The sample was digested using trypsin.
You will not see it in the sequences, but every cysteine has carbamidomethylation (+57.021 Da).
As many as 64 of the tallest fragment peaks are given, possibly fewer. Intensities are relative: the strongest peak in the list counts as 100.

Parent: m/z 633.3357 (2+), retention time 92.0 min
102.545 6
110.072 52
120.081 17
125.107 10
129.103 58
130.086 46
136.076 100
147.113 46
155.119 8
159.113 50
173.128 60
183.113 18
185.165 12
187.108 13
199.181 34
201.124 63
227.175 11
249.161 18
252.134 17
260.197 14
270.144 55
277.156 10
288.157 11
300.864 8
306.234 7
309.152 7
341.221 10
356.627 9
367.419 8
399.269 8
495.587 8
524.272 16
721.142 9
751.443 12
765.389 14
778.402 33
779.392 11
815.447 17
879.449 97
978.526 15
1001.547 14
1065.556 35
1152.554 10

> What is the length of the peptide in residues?
11 residues in total.

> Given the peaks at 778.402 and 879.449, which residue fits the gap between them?
gap=101.047; residue=threonine (T); residue mass=101.048

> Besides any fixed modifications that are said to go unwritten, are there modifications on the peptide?
Yes. To report: oxidation on M8.

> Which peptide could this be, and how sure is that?
LSSVTEEM[+15.9949]ILK (near certain, 99%)

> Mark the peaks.
147.113 y1, 260.197 y2, 778.402 y6, 879.449 y7, 978.526 y8, 1065.556 y9, 201.124 b2, 288.157 b3, 129.103 y1-H2O, 130.086 y1-NH3, 524.272 y9-H2O(2+), 183.113 b2-H2O, 270.144 b3-H2O, 173.128 a2, 159.113 int(SV-CO), 187.108 int(SV), 199.181 int(IL-CO), 227.175 int(IL)

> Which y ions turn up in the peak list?
y1, y2, y6, y7, y8 and y9.

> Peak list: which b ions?
b2 and b3.